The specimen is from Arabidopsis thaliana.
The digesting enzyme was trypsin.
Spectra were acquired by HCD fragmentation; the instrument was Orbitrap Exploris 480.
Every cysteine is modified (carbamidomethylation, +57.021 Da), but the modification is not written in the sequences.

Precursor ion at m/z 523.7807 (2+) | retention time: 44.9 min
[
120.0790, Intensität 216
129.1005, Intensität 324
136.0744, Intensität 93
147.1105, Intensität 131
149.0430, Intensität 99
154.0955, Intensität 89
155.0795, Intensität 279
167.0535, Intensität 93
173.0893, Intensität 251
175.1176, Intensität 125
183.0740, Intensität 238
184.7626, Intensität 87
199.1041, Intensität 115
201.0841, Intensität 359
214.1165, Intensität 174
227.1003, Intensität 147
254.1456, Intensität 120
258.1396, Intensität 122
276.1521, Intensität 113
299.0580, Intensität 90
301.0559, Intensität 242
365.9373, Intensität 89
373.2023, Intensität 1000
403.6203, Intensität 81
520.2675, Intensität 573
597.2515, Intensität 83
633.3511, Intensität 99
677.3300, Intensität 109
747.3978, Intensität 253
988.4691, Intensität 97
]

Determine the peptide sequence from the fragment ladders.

From precursor m/z 523.7807 and charge 2+, the neutral mass comes to 1045.547 Da.

From the C-terminus, the y series, with water plus one proton (19.018) as its origin:
y1 147.1105: +128.0927 = K
y2 276.1521: +129.0416 = E
y3 373.2023: +97.0502 = P
y4 520.2675: +147.0652 = F
y5 633.3511: +113.0836 = L/I
y6 747.3978: +114.0467 = N
The last y ion falls 299.16 short of MH+, which corresponds to maybe L/I + W; order not shown

Combined: [299.16 Da]NLFPEK. These steps give only the mass of each gap. I and L are not distinguished.

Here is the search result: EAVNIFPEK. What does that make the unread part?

Gap 299.16 -> EAV (299.148)
Whole peptide: calculated 1045.544 Da, measured 1045.547.

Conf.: high, 99%
Fragment matches: 373.2023 y3, 520.2675 y4, 201.0841 b2, 129.1005 y1-18, 747.3978 y6, 173.0893 a2, 183.0740 b2-18, 120.0790 imm. F, 214.1165 internal-VN, 227.1003 internal-PE, 147.1105 y1, 258.1396 y2-18, 199.1041 internal-PE-28, 276.1521 y2, 633.3511 y5